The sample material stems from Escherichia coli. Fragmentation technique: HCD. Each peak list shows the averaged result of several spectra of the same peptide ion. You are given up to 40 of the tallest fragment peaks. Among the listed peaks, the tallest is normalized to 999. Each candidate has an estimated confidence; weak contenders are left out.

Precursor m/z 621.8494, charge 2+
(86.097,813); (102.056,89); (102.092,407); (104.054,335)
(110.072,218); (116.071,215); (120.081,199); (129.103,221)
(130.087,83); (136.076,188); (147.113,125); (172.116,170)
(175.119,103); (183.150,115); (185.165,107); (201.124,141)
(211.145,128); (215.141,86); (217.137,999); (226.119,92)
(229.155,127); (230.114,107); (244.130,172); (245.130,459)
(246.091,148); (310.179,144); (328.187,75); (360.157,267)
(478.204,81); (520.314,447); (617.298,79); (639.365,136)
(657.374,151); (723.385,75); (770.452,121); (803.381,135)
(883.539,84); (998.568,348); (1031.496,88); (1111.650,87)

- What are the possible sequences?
  MLDLLHPIYK
Reliability: 99%

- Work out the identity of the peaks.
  {"a2": 217.137, "immonium L/I": 86.097, "b2": 245.130, "y4": 520.314, "y8": 998.568, "immonium M": 104.054, "b3": 360.157, "y1-H2O": 129.103, "immonium H": 110.072, "immonium Y": 136.076, "y5": 657.374, "y2": 310.179, "internal-PI": 211.145, "y1": 147.113, "y6": 770.452, "internal-PI-CO": 183.150, "y9": 1111.650, "y7": 883.539, "y1-NH3": 130.087, "b6": 723.385}

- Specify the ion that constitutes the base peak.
  The peak at m/z 217.137 is a2: the first 2 residues (ML), charge 1+, minus CO.

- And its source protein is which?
  S-adenosylmethionine synthase (metK, P0A817), residues 344 to 353.

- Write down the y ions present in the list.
  y1, y2, y4, y5, y6, y7, y8 and y9.

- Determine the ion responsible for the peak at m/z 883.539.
  m/z 883.539 is identified as y7, representing the last 7 residues (LLHPIYK), charge 1+.